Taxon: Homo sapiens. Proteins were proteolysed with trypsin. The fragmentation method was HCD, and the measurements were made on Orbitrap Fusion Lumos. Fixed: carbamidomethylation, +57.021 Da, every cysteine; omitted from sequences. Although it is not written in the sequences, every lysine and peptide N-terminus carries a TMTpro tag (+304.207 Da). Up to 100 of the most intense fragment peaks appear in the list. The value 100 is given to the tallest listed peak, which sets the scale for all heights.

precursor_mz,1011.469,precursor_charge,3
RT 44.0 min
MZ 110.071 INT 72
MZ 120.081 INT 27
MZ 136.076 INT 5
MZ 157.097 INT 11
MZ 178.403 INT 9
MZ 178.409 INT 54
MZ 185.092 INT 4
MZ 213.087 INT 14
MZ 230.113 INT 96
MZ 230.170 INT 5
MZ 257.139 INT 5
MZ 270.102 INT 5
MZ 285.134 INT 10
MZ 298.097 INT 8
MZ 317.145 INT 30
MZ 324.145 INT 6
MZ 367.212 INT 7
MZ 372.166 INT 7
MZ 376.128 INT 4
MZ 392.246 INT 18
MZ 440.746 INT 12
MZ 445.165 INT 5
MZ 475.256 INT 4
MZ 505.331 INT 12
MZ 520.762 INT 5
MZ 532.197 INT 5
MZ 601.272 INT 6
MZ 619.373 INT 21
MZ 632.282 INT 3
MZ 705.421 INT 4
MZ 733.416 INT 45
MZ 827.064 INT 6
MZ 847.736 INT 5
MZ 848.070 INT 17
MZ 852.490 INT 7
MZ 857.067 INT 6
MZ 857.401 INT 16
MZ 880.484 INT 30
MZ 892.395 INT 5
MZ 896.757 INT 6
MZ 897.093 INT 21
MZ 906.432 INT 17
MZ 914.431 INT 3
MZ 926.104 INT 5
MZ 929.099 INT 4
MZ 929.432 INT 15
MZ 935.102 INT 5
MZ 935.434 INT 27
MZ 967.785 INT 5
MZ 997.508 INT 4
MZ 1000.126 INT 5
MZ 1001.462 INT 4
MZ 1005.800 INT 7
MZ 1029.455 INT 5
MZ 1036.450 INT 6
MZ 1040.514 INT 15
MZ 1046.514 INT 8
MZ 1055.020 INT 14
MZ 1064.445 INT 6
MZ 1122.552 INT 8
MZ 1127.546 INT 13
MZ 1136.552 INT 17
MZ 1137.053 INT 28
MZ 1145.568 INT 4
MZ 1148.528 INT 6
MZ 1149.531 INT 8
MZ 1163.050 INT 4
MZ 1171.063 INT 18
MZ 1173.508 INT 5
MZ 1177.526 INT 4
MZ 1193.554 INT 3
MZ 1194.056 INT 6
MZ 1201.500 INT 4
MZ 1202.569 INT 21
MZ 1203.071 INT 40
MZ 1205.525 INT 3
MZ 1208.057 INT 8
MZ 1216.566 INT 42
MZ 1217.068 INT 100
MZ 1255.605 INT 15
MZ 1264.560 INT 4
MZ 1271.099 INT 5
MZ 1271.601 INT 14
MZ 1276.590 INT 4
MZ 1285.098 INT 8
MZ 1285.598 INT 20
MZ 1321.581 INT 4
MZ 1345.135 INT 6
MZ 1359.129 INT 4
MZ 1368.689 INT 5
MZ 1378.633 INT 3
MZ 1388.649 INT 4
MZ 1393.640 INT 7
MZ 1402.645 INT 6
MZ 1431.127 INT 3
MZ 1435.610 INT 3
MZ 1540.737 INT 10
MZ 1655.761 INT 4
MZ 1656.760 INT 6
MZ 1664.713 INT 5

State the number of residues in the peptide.
It contains 23 residues.

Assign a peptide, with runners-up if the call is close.
SLNNFCSQIGDDRPISYCHFSPN
Probability correct: 0.99

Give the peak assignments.
* 110.07 = imm H
* 120.08 = imm F
* 136.08 = imm Y
* 157.10 = internal SP-28
* 185.09 = internal SP
* 213.09 = y2-17
* 230.11 = y2
* 257.14 = internal HF-28
* 270.10 = internal CH-28
* 285.13 = internal HF
* 298.10 = internal CH
* 317.15 = y3
* 372.17 = internal HFS
* 376.13 = internal CSQ
* 392.25 = b1
* 445.17 = internal CHF
* 505.33 = b2
* 532.20 = internal CHFS
* 601.27 = y5
* 619.37 = b3
* 705.42 = a4
* 733.42 = b4
* 852.49 = a5
* 880.48 = b5
* 906.43 = b13^2
* 1005.80 = precursor-17^3
* 1040.51 = b6
* 1046.51 = b16-17^2
* 1055.02 = b16^2
* 1127.55 = b7
* 1136.55 = b17^2
* 1137.05 = b17^2 M+1
* 1208.06 = b18-17^2
* 1216.57 = b18^2
* 1217.07 = b18^2 M+1
* 1255.61 = b8
* 1276.59 = b19-17^2
* 1285.10 = b19^2
* 1285.60 = b19^2 M+1
* 1368.69 = b9
* 1393.64 = b21-17^2
* 1540.74 = b11
* 1655.76 = b12
* 1656.76 = b12 M+1
* 1664.71 = y14

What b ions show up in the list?
b1, b2, b3, b4, b5, b6, b7, b8, b9, b11, b12, b13, b16, b17, b18 and b19.